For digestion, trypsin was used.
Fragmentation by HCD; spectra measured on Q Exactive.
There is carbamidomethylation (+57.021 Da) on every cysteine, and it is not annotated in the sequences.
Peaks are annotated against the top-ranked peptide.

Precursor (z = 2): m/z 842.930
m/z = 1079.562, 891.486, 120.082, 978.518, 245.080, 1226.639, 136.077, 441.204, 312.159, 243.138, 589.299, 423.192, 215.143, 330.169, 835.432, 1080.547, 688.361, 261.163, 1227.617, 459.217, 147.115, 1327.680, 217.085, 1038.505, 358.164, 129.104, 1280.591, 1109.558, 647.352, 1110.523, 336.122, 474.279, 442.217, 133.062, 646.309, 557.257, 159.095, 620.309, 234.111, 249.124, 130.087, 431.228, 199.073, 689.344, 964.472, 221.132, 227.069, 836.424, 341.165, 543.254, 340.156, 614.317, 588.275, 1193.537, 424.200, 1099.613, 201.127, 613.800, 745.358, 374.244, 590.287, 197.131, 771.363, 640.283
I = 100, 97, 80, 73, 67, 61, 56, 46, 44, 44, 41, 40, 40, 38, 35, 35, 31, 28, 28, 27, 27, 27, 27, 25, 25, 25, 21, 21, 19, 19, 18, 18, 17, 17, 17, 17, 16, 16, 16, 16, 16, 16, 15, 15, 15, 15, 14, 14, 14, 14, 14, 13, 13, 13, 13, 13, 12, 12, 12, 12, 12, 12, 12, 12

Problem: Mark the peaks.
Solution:
147.115,y1
374.244,y3
647.352,y5
891.486,y7
978.518,y8
1079.562,y9
1226.639,y10
1327.680,y11
245.080,b2
358.164,b3
459.217,b4
1038.505,b9
129.104,y1-H2O
130.087,y1-NH3
227.069,b2-H2O
340.156,b3-H2O
441.204,b4-H2O
588.275,b5-H2O
217.085,a2
330.169,a3
197.131,internal LT-H2O
215.143,internal LT
221.132,internal TF-CO
249.124,internal TF
646.309,internal PFCLQ
120.082,immonium F

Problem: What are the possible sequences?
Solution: EDLTFTSPFCLQVK, 99%

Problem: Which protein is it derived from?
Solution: Protein arginine N-methyltransferase 1 (PRMT1, Q99873), residues 263 to 276.

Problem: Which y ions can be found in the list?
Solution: y1, y3, y5, y7, y8, y9, y10 and y11.